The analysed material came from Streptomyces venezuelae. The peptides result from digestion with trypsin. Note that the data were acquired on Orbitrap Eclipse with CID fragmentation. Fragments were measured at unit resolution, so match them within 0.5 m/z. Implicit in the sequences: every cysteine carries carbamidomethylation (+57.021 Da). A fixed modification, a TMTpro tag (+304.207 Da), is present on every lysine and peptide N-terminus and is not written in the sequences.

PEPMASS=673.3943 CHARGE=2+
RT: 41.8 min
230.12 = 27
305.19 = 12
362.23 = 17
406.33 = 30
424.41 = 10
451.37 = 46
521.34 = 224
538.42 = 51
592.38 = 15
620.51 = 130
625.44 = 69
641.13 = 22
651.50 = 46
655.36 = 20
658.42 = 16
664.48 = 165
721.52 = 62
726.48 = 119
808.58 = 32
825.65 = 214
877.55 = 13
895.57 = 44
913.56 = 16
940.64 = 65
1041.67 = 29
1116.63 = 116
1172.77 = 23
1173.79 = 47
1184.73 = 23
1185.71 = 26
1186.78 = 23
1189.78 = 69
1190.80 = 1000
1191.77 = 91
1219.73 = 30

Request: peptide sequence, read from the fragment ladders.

Precursor: m/z 673.3943; charge: 2+; neutral mass: 1344.774 Da.

y ladder from the C-terminus, baseline water + proton = 19.018:
y1 451.37: +432.35 = K(+304.21)
y2 538.42: +87.05 = S
y3 625.44: +87.02 = S
y4 726.48: +101.04 = T
y5 825.65: +99.17 = V
y6 940.64: +114.99 = D
Between the last y ion and the whole peptide (MH+): 405.14 = T with the terminal +304.21

b-ion series, N-terminus onward, starting at 1.007 (a proton):
b1 406.33: +405.32 = T with the terminal +304.21
b2 521.34: +115.01 = D
b3 620.51: +99.17 = V
b4 721.52: +101.01 = T
b6 895.57: +174.05 = maybe S + S
End of the b ladder to MH+ - H2O: 432.20 = K(+304.21)

Peptide matched to the spectrum: TDVTSSK, computed mass 1344.775 Da.

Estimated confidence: very strong
Annotated peaks:
- 406.33: b1
- 451.37: y1
- 521.34: b2
- 538.42: y2
- 592.38: a3
- 620.51: b3
- 625.44: y3
- 664.48: precursor-H2O++
- 721.52: b4
- 726.48: y4
- 825.65: y5
- 877.55: b6-H2O
- 895.57: b6
- 940.64: y6